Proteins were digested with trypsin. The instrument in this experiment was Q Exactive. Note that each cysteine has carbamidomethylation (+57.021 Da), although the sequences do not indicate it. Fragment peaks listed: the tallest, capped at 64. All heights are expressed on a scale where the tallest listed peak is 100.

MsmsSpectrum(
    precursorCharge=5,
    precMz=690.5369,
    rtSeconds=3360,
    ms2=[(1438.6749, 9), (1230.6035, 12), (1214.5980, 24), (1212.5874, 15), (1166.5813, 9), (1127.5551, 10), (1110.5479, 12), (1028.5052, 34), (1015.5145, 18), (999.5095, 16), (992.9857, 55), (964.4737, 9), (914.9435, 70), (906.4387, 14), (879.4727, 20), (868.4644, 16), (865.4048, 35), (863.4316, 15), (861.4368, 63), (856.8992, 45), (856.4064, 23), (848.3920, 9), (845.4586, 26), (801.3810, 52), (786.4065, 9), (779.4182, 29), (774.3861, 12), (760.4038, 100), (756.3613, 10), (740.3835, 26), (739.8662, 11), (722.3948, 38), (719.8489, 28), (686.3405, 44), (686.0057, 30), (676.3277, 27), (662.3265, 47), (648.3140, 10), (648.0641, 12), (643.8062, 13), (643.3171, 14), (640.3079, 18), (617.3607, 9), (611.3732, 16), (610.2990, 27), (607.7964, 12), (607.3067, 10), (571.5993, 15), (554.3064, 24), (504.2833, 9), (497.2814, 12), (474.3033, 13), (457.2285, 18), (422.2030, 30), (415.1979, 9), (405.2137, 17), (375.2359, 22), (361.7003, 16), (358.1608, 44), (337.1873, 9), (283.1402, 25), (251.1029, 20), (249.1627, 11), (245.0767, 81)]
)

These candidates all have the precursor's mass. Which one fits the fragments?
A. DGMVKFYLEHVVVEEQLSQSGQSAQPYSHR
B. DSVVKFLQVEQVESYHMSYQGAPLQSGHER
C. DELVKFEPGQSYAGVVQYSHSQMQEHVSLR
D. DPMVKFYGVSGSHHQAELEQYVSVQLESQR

C, sequence DELVKFEPGQSYAGVVQYSHSQMQEHVSLR.

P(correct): 0.99
Fragment ions: b2 at 245.0767, internal-SY at 251.1029, internal-PGQ at 283.1402, b3 at 358.1608, y6-H2O++ at 361.7003, y3 at 375.2359, internal-KFE at 405.2137, b4 at 457.2285, y4 at 474.3033, internal-VKFE at 504.2833, y10++ at 607.7964, y15+++ at 610.2990, y5 at 611.3732, y16+++ at 643.3171, y17+++ at 662.3265, y11++ at 676.3277, y18+++ at 686.0057, y18+++ isotope at 686.3405, y12++ at 719.8489, y6-H2O at 722.3948, y13++ at 801.3810, y14-H2O++ at 856.4064, y14-NH3++ at 856.8992, b7 at 861.4368, y14++ at 865.4048, y7 at 868.4644, y24+++ at 906.4387, y15++ at 914.9435, y16++ at 964.4737, y17++ at 992.9857, y8 at 999.5095, b9 at 1015.5145, y18++ at 1028.5052, y9-NH3 at 1110.5479, y9 at 1127.5551, b11-H2O at 1212.5874, y10 at 1214.5980, b11 at 1230.6035, y12 at 1438.6749